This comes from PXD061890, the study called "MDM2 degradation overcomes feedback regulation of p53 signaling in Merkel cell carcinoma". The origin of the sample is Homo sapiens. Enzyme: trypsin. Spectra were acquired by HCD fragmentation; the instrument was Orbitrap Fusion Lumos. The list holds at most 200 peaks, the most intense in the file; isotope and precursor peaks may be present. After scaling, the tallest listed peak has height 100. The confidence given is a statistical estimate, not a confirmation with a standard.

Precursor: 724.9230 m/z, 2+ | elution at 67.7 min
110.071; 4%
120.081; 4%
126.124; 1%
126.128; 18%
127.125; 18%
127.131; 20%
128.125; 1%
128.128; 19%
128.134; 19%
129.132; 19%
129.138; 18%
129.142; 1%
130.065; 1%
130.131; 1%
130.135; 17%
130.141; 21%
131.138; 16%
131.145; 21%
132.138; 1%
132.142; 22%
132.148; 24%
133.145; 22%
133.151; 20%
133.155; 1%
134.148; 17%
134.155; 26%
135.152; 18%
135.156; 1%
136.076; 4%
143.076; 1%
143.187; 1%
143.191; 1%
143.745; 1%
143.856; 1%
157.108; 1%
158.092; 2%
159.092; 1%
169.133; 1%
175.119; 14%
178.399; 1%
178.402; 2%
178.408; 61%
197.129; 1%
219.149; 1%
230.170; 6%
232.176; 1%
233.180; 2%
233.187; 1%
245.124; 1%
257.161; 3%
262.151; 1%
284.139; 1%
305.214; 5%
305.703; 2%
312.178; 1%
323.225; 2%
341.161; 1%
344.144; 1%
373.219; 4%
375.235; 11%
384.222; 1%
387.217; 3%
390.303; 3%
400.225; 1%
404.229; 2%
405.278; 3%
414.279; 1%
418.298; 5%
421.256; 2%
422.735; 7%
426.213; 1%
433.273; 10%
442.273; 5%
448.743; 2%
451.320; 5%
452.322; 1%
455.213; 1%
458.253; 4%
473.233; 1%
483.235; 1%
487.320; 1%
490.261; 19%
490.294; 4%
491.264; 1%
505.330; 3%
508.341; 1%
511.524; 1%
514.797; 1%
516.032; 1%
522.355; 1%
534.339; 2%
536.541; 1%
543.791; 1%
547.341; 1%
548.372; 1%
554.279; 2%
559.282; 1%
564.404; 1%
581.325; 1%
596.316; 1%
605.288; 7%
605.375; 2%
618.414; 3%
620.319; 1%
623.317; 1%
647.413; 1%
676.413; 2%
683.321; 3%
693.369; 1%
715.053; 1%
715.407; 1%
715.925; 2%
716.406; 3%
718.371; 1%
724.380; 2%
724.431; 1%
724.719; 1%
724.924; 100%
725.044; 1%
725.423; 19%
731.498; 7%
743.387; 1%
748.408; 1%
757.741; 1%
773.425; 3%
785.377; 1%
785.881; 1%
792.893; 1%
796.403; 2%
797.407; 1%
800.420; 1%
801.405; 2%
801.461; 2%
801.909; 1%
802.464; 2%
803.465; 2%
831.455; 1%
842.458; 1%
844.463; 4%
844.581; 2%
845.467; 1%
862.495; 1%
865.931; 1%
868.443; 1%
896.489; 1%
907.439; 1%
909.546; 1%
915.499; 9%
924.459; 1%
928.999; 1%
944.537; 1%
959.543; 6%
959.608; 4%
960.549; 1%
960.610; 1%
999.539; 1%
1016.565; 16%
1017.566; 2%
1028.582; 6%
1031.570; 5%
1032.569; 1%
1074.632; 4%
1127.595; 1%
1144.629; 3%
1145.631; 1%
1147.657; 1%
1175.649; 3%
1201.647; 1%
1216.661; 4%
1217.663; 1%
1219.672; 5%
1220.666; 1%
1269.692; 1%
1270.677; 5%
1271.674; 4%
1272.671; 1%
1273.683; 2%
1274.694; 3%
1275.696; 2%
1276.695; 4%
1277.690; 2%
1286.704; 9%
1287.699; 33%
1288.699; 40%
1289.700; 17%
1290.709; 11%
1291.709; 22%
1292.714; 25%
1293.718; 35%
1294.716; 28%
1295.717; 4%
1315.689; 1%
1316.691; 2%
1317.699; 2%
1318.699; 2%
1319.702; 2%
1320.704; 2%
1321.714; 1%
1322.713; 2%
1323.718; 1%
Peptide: (+304.21)-QGPWAALFVR (firm)
Mods: a TMTpro tag on the N-terminus
Calculated mass: 1447.8261 Da
Error: +3.7 ppm
Explained intensity: 52%
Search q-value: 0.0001
Protein match: Fanconi anemia group A protein (FANCA, O15360)
Position in protein: 742-751
Measured neutral mass: 1447.831 Da
Labelled peaks:
mz,ion
120.081,F immonium
126.124,reporter ion
126.128,reporter ion
127.125,reporter ion
127.131,reporter ion
128.125,reporter ion
128.128,reporter ion
128.134,reporter ion
129.132,reporter ion
129.138,reporter ion
129.142,reporter ion
130.131,reporter ion
130.135,reporter ion
130.141,reporter ion
131.138,reporter ion
131.145,reporter ion
132.138,reporter ion
132.142,reporter ion
132.148,reporter ion
133.145,reporter ion
133.151,reporter ion
133.155,reporter ion
134.148,reporter ion
134.155,reporter ion
135.152,reporter ion
135.156,reporter ion
157.108,y1-H2O
158.092,y1-NH3
159.092,W immonium
175.119,y1
257.161,y2-NH3
305.214,tag ion
404.229,y3-NH3
405.278,a1
421.256,y3
433.273,b1
490.294,b2
534.339,y4
605.375,y5
676.413,y6
716.406,p-NH3++
724.924,p++
725.423,p++ M+1
773.425,b4
844.463,b5
845.467,b5 M+1
862.495,y7
915.499,b6
959.543,y8
960.549,y8 M+1
999.539,y9-NH3
1016.565,y9
1017.566,y9 M+1
1028.582,b7
1147.657,a8
1175.649,b8